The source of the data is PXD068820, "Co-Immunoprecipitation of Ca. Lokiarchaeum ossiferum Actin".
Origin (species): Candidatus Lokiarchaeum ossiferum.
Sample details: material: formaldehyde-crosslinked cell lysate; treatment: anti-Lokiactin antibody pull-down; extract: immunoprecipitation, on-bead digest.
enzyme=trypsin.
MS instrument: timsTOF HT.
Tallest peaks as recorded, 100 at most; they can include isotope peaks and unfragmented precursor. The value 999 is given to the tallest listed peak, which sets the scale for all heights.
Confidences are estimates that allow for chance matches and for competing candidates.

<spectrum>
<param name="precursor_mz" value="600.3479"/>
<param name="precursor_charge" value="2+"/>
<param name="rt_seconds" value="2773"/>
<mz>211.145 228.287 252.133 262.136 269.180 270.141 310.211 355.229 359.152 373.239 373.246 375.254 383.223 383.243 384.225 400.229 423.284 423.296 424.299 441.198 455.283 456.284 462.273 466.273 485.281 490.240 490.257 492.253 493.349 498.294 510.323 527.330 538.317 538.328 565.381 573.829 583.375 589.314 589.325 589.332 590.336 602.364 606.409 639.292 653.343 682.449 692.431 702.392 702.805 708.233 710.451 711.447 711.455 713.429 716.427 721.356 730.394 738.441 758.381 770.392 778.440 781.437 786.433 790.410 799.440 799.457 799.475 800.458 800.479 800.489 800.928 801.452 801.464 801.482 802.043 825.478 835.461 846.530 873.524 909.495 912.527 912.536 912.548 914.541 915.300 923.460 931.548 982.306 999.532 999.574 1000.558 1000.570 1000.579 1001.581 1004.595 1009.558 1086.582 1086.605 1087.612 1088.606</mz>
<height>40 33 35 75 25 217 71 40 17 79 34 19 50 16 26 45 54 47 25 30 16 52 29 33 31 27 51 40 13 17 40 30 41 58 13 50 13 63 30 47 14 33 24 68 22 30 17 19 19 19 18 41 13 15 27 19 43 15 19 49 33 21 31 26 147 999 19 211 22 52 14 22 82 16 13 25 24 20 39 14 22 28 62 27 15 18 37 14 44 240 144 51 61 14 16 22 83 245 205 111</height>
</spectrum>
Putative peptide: ISSLPIVIDDK
How sure: near certain
PTMs: none | Calculated mass: 1198.6809 Da | Mass error: +0.3 ppm | Intensity explained: 56% | From protein: Large ribosomal subunit protein uL4 (rpl4, A0ABY6HSE1) | Location: 146-156 | Neutral mass: 1198.681 Da | Residues whose order the peaks leave open: I8-D9, D10-K11
Peaks accounted for: 262.136 y2 +DK; 490.257 y4 +ID; 589.314 y5 +V; 702.392 y6 +I; 799.457 y7 +P; 400.229 y7^2+; 912.536 y8 +L; 999.574 y9 +S; 1086.605 y10 +S; 498.294 b5; 710.451 b7 +IV; 359.152 y3-H2O; 781.437 y7-H2O; 270.141 b3-H2O; 383.223 b4-H2O; 692.431 b7-H2O; 682.449 a7; 211.145 LP internal; 310.211 PIV internal; 423.296 LPIV internal; 538.328 PIVID internal; 384.225 b4-H2O iso1; 424.299 LPIV internal iso1; 711.455 b7 iso1; 800.458 y7 iso1; 1000.570 y9 iso1; 1000.579 y9 iso1; 1001.581 y9 iso2; 1087.612 y10 iso1; 1088.606 y10 iso2